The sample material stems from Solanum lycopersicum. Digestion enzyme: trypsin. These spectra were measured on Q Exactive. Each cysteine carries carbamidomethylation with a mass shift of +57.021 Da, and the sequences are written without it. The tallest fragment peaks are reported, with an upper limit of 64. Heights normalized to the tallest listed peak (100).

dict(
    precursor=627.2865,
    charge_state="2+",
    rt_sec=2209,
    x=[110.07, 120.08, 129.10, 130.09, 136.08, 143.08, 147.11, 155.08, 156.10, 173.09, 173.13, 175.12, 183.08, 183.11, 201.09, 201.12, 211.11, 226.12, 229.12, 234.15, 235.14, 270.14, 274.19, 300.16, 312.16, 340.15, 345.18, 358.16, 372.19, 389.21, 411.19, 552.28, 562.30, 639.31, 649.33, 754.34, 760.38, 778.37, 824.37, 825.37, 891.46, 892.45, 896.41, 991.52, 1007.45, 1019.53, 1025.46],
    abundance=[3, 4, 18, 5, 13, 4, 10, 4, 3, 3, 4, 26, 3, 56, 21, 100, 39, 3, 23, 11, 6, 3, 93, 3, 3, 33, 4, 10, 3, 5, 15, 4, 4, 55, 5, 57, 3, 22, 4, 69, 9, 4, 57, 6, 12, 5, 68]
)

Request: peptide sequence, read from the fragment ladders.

The neutral mass is 1252.558 Da for the 2+ precursor at m/z 627.2865.

y fragments, read from the C-terminus, starting with one water and one proton (19.018):
y1 175.12: +156.10 = R
y2 274.19: +99.07 = V
y3 389.21: +115.02 = D
y4 552.28: +163.07 = Y
y5 639.31: +87.03 = S
y6 754.34: +115.03 = D
y7 825.37: +71.03 = A
y8 896.41: +71.04 = A
y9 1025.46: +129.05 = E
Subtracting the last y ion from MH+: 228.11 = a gap that fits D + L/I, or E + V, or M + P, or N + N (order open)

Start at 1.007 (a proton) and follow the b series from the N-terminus:
b2 229.12: +228.11 = a gap that fits D + L/I, or E + V, or M + P (order open)
b3 358.16: +129.04 = E

Together the steps give (228.11 Da)EAADSYDVR, with each open stretch written as its mass.

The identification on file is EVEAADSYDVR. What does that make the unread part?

Gap 228.11 -> EV (228.111)
Calculated mass 1252.557 Da; observed 1252.558 Da.

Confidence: 99%
Fragment assignments:
  136.08 immonium Y
  143.08 internal AA
  173.09 internal EA-CO
  175.12 y1
  183.08 internal EA-H2O
  201.09 internal EA
  201.12 a2
  211.11 b2-H2O
  229.12 b2
  274.19 y2
  300.16 internal VEA
  340.15 b3-H2O
  358.16 b3
  372.19 y3-NH3
  389.21 y3
  411.19 b4-H2O
  552.28 y4
  639.31 y5
  754.34 y6
  825.37 y7
  896.41 y8
  1007.45 y9-H2O
  1025.46 y9